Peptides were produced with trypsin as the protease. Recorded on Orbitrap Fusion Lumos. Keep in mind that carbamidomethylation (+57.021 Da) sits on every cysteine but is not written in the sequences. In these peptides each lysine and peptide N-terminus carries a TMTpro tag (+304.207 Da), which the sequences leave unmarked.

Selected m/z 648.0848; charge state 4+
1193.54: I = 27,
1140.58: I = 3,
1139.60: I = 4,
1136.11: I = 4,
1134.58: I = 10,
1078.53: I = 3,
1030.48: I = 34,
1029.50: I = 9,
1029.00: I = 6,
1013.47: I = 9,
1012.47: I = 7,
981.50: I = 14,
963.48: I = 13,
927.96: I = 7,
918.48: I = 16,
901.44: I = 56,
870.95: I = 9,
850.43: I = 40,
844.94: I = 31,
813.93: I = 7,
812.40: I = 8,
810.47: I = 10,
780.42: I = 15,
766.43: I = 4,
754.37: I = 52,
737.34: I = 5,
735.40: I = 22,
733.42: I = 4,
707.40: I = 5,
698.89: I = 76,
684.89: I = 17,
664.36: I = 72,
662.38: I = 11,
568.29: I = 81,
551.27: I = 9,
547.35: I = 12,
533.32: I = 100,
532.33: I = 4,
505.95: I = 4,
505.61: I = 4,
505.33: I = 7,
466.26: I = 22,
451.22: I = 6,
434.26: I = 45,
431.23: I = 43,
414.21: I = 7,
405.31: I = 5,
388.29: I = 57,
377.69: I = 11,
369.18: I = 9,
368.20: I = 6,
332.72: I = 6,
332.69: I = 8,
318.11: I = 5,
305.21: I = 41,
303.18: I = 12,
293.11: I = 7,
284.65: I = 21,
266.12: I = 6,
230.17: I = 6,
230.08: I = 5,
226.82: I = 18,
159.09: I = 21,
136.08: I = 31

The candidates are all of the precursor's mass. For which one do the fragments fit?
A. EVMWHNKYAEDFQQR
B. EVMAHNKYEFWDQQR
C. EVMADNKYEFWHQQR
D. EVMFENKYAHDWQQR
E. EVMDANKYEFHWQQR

Answer: C

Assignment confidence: 0.99
Ion assignments: 136.08 [Imm-Y], 159.09 [Imm-W], 230.08 [internal-DN], 266.12 [internal-HQ], 284.65 [y_4++], 293.11 [internal-YE], 303.18 [y_2], 305.21 [tag ion], 318.11 [internal-MAD], 369.18 [y_5-NH3++], 377.69 [y_5++], 414.21 [y_3-NH3], 431.23 [y_3], 434.26 [b_1], 451.22 [y_6++], 505.33 [a_2], 533.32 [b_2], 547.35 [internal-NK], 551.27 [y_4-NH3], 568.29 [y_4], 662.38 [internal-DNK], 664.36 [b_3], 698.89 [b_7++], 707.40 [a_4], 733.42 [internal-ADNK], 735.40 [b_4], 737.34 [y_5-NH3], 754.37 [y_5], 780.42 [b_8++], 844.94 [b_9++], 850.43 [b_5], 901.44 [y_6], 918.48 [b_10++], 927.96 [y_11++], 963.48 [y_12++], 1012.47 [y_7-H2O], 1029.00 [y_13++], 1029.50 [y_13++ 13C], 1030.48 [y_7], 1078.53 [y_14++], 1193.54 [y_8]